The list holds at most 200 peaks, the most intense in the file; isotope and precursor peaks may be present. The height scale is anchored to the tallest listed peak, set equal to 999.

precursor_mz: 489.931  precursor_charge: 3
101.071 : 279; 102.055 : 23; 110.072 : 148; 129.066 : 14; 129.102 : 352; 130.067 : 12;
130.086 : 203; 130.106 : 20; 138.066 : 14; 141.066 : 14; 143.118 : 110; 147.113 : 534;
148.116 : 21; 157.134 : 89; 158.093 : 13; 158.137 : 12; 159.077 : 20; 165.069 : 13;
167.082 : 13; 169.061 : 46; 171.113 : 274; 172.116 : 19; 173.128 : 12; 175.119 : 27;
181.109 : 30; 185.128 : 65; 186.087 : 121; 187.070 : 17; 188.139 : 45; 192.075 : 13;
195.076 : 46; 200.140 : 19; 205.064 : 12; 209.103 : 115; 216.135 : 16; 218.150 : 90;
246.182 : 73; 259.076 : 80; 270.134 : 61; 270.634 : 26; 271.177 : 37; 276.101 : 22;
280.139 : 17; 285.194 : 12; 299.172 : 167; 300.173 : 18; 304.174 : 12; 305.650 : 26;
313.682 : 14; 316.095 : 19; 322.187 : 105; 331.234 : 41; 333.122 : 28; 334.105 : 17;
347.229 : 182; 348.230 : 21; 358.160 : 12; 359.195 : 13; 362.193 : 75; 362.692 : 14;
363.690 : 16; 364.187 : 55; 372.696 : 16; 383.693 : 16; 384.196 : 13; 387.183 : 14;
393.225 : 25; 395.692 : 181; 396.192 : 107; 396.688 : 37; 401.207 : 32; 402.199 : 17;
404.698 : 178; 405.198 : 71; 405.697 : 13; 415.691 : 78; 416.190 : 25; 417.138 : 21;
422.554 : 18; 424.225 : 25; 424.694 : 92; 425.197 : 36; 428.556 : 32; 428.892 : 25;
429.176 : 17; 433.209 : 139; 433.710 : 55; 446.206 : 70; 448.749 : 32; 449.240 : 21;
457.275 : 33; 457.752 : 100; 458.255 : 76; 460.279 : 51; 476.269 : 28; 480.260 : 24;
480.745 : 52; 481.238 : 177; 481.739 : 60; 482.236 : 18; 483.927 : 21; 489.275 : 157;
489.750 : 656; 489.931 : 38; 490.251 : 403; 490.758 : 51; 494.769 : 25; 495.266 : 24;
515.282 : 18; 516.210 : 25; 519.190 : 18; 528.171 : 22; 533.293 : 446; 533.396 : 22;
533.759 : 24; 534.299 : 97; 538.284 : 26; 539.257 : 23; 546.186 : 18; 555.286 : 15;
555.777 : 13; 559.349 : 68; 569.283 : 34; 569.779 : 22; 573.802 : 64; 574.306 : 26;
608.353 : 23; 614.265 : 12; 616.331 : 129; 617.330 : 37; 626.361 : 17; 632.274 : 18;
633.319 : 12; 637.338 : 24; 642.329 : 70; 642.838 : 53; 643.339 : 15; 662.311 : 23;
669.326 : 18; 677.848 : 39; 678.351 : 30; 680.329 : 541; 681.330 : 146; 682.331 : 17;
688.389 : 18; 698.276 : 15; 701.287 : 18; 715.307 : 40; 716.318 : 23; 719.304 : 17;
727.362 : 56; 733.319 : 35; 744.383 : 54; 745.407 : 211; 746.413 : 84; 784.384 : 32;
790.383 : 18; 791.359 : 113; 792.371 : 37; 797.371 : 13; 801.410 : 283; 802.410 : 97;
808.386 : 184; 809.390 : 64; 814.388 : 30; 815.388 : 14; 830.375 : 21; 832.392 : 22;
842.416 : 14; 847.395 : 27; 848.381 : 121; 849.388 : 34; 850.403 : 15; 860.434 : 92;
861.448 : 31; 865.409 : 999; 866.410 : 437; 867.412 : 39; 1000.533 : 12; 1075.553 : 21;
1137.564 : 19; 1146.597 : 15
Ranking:
- LAHASKN(deam)GEVELAK | 99%
PTMs: deamidation on N7
Explained intensity: 23%
Bonds covered: 13 of 13
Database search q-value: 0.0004
Neutral mass: 1466.771 Da
Order not shown by the fragments: none
Fragment ions:
immonium E 102.055
immonium H 110.072
y1-H2O 129.102
y1-NH3 130.086
y1-H2O 13C 130.106
y1 147.113
y1 13C 148.116
a2 157.134
a2 13C 158.137
b2 185.128
y2-H2O 200.140
y2 218.150
internal AHA 280.139
b3-H2O 304.174
b3 322.187
y3 331.234
internal EVE 358.160
b7²⁺ 362.193
b7²⁺ 13C 362.692
b4 393.225
internal ASKN(deam) 402.199
y12³⁺ 428.556
y12³⁺ 13C 428.892
y4 460.279
b5 480.260
prec-H2O³⁺ 483.927
prec³⁺ 489.931
y9²⁺ 494.769
y9²⁺ 13C 495.266
y10²⁺ 538.284
y5 559.349
b11²⁺ 569.283
b11²⁺ 13C 569.779
y11²⁺ 573.802
y11²⁺ 13C 574.306
b6 608.353
y12-H2O²⁺ 633.319
y12²⁺ 642.329
y13²⁺ 677.848
y13²⁺ 13C 678.351
y6 688.389
y7 745.407
y7 13C 746.413
y8-H2O 842.416
y8 860.434
y10 1075.553
b11 1137.564
y11 1146.597

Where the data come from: Digested with trypsin. Instrument: Orbitrap Exploris 480 (fragmentation by HCD).